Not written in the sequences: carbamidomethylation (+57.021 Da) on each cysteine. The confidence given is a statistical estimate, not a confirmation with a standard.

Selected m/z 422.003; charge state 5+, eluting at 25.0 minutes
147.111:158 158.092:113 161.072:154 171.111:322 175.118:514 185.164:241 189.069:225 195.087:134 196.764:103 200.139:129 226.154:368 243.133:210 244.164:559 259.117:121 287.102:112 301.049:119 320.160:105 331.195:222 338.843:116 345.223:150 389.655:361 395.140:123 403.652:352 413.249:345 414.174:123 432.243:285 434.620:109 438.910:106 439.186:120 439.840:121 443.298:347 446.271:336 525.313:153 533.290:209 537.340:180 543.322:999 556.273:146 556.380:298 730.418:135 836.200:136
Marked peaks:
| m/z | ion |
|---|---|
| 175.118 | y1 |
| 345.223 | y3 |
| 446.271 | y4 |
| 543.322 | y5 |
| 413.249 | y8²⁺ |
| 403.652 | b7²⁺ |
| 158.092 | y1-NH3 |
| 525.313 | y5-H2O |
| 395.140 | b7-NH3²⁺ |
First choice: CEGHQGHVFNDGPKPTGLR
Confidence in the match: 90%
PTMs: only the fixed ones
Formula: C89H136N30O28S
Monoisotopic mass: 2104.9861 Da
Cleavages seen: 6 of 18
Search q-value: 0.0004
Protein: peptide-methionine (R)-S-oxide reductase (msrB, A0A0K2GDQ0)
Measured neutral mass: 2104.979 Da
Residues the ladder does not order: C1-H7, V8-D11, G12-K14, G17-L18

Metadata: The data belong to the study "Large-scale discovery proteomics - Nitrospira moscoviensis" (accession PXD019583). Sample source (organism): Nitrospira moscoviensis. Sample conditions: run type: fraction series; strain: M-1; genome: NZ_CP011801.1; material: cells; medium: NOB mineral salts medium with nitrite; setting: membrane bioreactor, steady state; extract: soluble protein fraction, high pH reversed-phase fractionated; fraction: high pH fraction 4. Enzyme used for proteolysis: trypsin. Which instrument? Q Exactive.